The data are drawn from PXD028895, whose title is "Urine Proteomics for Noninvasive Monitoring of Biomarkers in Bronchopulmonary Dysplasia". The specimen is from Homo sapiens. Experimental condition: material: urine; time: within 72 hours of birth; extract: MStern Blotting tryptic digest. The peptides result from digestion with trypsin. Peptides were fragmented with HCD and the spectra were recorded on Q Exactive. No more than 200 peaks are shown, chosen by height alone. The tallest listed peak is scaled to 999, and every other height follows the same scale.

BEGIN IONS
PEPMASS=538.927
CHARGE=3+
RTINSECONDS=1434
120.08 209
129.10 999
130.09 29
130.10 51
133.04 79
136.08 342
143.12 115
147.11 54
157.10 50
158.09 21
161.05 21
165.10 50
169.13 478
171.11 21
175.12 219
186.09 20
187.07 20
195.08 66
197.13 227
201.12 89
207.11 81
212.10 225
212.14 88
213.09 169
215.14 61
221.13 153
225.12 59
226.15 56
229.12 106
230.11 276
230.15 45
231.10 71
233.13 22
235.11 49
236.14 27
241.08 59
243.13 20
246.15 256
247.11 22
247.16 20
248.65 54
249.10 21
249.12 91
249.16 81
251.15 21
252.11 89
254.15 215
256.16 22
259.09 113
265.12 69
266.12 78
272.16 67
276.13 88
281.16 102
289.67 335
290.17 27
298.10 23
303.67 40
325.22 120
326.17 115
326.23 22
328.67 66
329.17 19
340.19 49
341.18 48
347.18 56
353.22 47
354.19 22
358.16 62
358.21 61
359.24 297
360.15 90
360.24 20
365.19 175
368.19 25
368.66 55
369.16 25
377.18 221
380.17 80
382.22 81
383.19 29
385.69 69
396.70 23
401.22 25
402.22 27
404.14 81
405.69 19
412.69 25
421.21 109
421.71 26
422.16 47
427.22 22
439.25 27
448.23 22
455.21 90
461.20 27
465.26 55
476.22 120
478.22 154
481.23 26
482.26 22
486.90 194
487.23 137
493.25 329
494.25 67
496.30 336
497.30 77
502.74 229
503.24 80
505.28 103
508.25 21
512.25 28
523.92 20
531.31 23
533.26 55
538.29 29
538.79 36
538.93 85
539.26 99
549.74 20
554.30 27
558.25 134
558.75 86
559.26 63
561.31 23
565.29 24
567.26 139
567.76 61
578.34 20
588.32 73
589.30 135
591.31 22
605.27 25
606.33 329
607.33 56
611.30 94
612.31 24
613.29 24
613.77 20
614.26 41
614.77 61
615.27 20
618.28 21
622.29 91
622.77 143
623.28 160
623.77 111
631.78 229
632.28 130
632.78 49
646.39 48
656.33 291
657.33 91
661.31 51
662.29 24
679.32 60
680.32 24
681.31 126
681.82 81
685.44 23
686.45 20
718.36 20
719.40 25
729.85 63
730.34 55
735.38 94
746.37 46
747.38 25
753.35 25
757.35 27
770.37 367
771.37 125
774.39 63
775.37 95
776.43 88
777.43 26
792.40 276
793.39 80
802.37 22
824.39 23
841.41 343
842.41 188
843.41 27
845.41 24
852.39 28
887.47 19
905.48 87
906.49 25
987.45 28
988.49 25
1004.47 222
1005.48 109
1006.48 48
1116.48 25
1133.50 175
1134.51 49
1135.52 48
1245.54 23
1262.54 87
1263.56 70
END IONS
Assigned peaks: y1 +R at 175.12, y2 +A at 246.15, y3 +L at 359.24, y4 +H at 496.30, y4^2 at 248.65, y5 +C[Carbamidomethyl] at 656.33, y5^2 at 328.67, y6 +N at 770.37, y6^2 at 385.69, y7 +A at 841.41, y7^2 at 421.21, y8 +Y at 1004.47, y8^2 at 502.74, y9 +E at 1133.50, y9^2 at 567.26, y10 +E at 1262.54, y10^2 at 631.78, y11^2 +V at 681.31, y12^3 +P at 486.90, b2 +K[Formyl]P at 254.15, b3 +V at 353.22, b4 +E at 482.26, b5 +E at 611.30, y1-NH3 at 158.09, y6-NH3 at 753.35, y7-NH3 at 824.39, y7-NH3^2 at 412.69, y8-NH3 at 987.45, y9-NH3 at 1116.48, y9-H2O^2 at 558.25, y10-H2O^2 at 622.77, b2-H2O at 236.14, a1 at 129.10, a2 at 226.15, a3 at 325.22, precursor^3 at 538.93, internal PV-CO at 169.13, internal AN at 186.09, internal PV at 197.13, internal VE-CO at 201.12, internal YA-CO at 207.11, internal VE at 229.12, internal YA at 235.11, internal HL at 251.15, internal C[Carbamidomethyl]H at 298.10, internal PVE at 326.17, internal VEE at 358.16, internal EEY-H2O at 404.14, internal EEY at 422.16, internal PVEE at 455.21, internal PVEEY at 618.28, immonium C(cam) at 133.04, immonium Y at 136.08, a1 iso1 at 130.10, y2 iso1 at 247.16, a3 iso1 at 326.23, y5^2 iso1 at 329.17, y3 iso1 at 360.24, y7^2 iso1 at 421.71, y12^3 iso1 at 487.23, y4 iso1 at 497.30, y8^2 iso1 at 503.24, precursor^3 iso1 at 539.26, b5 iso1 at 612.31, y10-H2O^2 iso1 at 623.28, y10-H2O^2 iso2 at 623.77, y10^2 iso1 at 632.28, y10^2 iso2 at 632.78, y5 iso1 at 657.33, y11^2 iso1 at 681.82, y6 iso1 at 771.37, y7 iso1 at 842.41, y7 iso2 at 843.41, y8 iso1 at 1005.48, y8 iso2 at 1006.48, y9 iso1 at 1134.51, y9 iso2 at 1135.52, y10 iso1 at 1263.56
Best hit: K[Formyl]PVEEYANC[Carbamidomethyl]HLAR [75%]; alternatively [Formyl]-KPVEEYANC[Carbamidomethyl]HLAR [15%]
Same sequence; the site is what is uncertain.
Protein: Serotransferrin (TF, P02787); Residues: 588-600